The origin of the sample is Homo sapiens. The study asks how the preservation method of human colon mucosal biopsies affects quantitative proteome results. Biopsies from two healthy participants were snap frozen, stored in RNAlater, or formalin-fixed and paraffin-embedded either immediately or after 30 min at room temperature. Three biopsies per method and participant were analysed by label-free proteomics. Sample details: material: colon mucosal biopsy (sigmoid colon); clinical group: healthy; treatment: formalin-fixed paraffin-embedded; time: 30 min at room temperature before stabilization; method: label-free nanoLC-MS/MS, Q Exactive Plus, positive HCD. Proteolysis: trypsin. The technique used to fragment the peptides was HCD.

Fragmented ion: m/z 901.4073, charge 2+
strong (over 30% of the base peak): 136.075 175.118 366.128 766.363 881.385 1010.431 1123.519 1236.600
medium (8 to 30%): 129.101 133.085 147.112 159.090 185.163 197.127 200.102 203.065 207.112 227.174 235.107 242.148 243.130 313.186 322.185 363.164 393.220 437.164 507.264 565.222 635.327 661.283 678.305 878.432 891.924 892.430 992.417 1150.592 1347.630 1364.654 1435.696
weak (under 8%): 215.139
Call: SDYAQLLEDMQNAFR isolated at M+1
Confidence in the match: 0.90
Mods: none | Calculated monoisotopic mass: 1799.8148 Da | Intensity explained: 86% | Cleavages seen: 13 of 14 | Protein: V-type proton ATPase catalytic subunit A (ATP6V1A, P38606) | Organism: Homo sapiens | Observed mass: 1800.800 Da (M+1 peak) | Order not shown by the fragments: S1-D2
Peak identities: 136.075 [Imm-Y], 175.118 [y1], 200.102 [int AQ], 203.065 [b2], 207.112 [int YA-CO], 215.139 [int LE-CO], 227.174 [int LL], 235.107 [int YA], 242.148 [int QL], 243.130 [int LE], 313.186 [int AQL], 322.185 [y2], 363.164 [int YAQ], 366.128 [b3], 393.220 [y3], 437.164 [b4], 507.264 [y4], 565.222 [b5], 635.327 [y5], 661.283 [b6-NH3], 678.305 [b6], 766.363 [y6], 881.385 [y7], 992.417 [y8-H2O], 1010.431 [y8], 1123.519 [y9], 1236.600 [y10], 1347.630 [y11-NH3], 1364.654 [y11], 1435.696 [y12]